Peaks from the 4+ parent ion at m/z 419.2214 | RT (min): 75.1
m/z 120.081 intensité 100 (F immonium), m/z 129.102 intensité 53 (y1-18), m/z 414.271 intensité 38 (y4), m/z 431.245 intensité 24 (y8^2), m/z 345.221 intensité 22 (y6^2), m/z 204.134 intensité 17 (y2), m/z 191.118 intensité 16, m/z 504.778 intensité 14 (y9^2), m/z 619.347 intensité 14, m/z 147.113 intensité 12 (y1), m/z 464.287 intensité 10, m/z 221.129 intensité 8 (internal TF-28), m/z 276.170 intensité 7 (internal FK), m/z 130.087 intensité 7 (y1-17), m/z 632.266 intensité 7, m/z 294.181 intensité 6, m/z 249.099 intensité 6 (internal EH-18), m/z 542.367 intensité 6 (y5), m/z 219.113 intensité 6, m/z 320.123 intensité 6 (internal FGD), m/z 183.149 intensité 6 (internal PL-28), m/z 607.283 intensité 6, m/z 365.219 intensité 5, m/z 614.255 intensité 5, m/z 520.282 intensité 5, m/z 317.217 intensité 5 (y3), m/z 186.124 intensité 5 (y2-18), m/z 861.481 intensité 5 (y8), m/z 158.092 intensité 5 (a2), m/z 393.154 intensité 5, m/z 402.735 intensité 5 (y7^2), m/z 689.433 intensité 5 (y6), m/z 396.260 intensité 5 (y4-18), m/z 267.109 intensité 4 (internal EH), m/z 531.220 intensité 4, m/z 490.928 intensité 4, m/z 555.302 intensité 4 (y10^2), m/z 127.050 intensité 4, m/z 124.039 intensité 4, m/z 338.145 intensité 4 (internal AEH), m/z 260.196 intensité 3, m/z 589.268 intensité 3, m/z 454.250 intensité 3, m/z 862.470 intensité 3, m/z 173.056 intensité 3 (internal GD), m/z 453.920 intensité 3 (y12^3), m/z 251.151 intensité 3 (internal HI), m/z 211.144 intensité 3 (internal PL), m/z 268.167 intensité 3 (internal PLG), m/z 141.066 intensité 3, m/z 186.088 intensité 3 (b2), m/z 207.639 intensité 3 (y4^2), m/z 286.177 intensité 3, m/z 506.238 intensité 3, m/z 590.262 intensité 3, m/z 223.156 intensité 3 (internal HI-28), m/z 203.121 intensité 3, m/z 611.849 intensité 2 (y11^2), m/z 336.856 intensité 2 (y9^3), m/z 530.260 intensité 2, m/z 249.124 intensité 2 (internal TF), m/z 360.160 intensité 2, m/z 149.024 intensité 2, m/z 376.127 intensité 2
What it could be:
1. NAEHITFGDFKPLGK, confident
Modifications: none
Formula: C77H116N20O22
Precursor mass error: -0.5 ppm
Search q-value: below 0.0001
From protein: Glycine N-methyltransferase (NEMVEDRAFT_v1g173936, A7SSQ7)
Precursor neutral mass: 1672.856 Da
Residues whose order the peaks leave open: N1-A2

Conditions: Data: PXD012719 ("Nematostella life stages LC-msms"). Taxonomy: Nematostella vectensis. Proteolytic enzyme: trypsin. Recorded with HCD fragmentation (instrument: Q Exactive).